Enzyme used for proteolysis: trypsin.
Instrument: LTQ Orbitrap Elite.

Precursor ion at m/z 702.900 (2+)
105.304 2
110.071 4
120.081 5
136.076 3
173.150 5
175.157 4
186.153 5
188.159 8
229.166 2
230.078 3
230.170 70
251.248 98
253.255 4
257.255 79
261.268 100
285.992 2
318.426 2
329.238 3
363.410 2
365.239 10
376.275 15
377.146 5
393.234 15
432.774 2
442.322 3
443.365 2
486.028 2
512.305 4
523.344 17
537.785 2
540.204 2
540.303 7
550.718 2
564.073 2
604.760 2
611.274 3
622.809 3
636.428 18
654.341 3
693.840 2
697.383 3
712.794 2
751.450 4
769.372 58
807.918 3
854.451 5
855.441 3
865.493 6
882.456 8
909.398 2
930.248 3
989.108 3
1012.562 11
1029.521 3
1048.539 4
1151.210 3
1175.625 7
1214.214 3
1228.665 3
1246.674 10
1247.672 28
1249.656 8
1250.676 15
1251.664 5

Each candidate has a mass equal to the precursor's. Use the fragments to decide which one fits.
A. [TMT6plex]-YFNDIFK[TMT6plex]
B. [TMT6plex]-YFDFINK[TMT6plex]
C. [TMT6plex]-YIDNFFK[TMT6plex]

The answer is A. b and y ions that find a matching peak: 12 for A, 6 for B and 6 for C.

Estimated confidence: 0.99
Peaks accounted for: 230.170 -> intact tag | 769.372 -> b4 | 636.428 -> y3 | 523.344 -> y2 | 393.234 -> b1 | 376.275 -> y1 | 1012.562 -> y6 | 365.239 -> a1 | 882.456 -> b5 | 540.303 -> b2 | 865.493 -> y5 | 377.146 -> int(FND) | 120.081 -> imm(F) | 512.305 -> a2 | 751.450 -> y4 | 1029.521 -> b6 | 654.341 -> b3 | 136.076 -> imm(Y)